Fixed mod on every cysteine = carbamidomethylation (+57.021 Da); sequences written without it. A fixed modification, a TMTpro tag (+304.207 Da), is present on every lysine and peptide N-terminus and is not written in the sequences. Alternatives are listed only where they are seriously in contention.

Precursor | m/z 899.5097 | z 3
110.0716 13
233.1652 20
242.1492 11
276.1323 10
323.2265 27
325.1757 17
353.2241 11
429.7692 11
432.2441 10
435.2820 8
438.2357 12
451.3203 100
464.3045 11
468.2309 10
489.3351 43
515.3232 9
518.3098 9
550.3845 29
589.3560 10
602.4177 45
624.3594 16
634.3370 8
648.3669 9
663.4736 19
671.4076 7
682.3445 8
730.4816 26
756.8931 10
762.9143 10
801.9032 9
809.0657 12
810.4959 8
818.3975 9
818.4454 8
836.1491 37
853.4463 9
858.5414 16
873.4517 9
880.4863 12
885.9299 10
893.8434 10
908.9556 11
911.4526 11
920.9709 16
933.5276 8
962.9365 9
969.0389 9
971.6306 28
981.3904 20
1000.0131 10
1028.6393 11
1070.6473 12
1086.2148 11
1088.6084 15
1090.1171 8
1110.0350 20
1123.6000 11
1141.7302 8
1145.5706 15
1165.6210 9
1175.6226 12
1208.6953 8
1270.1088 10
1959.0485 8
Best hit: AILQQLGLNSTCDDSILVK (0.99)
Molecular formula: C105[13C]14H204N26[15N]4O37S | Calculated monoisotopic mass: 2695.5075 Da | Precursor error: -0.1 ppm | Intensity explained: 35% | Cleavages seen: 10 of 18 | Protein match: Hexokinase-1 (HK1, P19367) | Protein positions: 802-820
Ions assigned: 451.3203 y1; 489.3351 b2; 550.3845 y2; 602.4177 b3; 663.4736 y3; 730.4816 b4; 858.5414 b5; 893.8434 parent-NH3 3+; 971.6306 b6; 1028.6393 b7; 1141.7302 b8

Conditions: Species sampled: Homo sapiens. Sample details: run type: fraction series; material: spinal cord tissue; extract: high-pH reversed-phase peptide fraction; fraction: 28. Digestion of the proteins employed trypsin. Instrument: Orbitrap Astral (fragmentation by HCD).